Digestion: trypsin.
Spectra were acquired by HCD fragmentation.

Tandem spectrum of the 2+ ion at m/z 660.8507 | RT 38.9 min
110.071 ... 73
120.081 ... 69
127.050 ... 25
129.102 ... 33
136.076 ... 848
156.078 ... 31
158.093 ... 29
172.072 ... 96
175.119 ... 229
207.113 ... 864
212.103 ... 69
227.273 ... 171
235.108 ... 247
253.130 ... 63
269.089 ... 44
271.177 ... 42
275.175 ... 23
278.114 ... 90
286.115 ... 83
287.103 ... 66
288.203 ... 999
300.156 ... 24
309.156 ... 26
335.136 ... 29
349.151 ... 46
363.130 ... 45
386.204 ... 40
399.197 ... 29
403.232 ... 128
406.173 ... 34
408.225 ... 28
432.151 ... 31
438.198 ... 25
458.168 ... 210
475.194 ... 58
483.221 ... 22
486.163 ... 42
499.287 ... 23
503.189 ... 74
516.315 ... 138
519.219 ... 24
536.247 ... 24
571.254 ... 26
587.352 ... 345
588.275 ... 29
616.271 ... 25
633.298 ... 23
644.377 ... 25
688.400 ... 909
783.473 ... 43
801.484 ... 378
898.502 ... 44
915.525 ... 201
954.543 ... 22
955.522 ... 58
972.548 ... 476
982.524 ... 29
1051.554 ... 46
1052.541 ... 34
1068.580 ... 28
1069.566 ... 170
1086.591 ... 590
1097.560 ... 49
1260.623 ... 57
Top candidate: AYNGNLTALDLR, confident, 99%
Elemental formula: C57H93N17O19; Theoretical neutral mass: 1319.6834 Da; Precursor mass error: +2.6 ppm; Bonds covered: 10 of 11; Observed mass: 1319.687 Da; Termini: one end was not made by the enzyme
Fragment assignments:
immonium Y 136.076
y1-NH3 158.093
internal NG 172.072
y1 175.119
a2 207.113
b2 235.108
y2-NH3 271.177
internal YN 278.114
internal NGN 286.115
y2 288.203
internal ALD 300.156
internal YNG 335.136
b3 349.151
y3-NH3 386.204
internal NGNL 399.197
y3 403.232
b4 406.173
y4-NH3 499.287
b5-NH3 503.189
y4 516.315
y5 587.352
b6-NH3 616.271
b6 633.298
y6 688.400
y7-H2O 783.473
y7 801.484
y8-NH3 898.502
y8 915.525
y9-H2O 954.543
y9-NH3 955.522
y9 972.548
y10-H2O 1068.580
y10-NH3 1069.566
y10 1086.591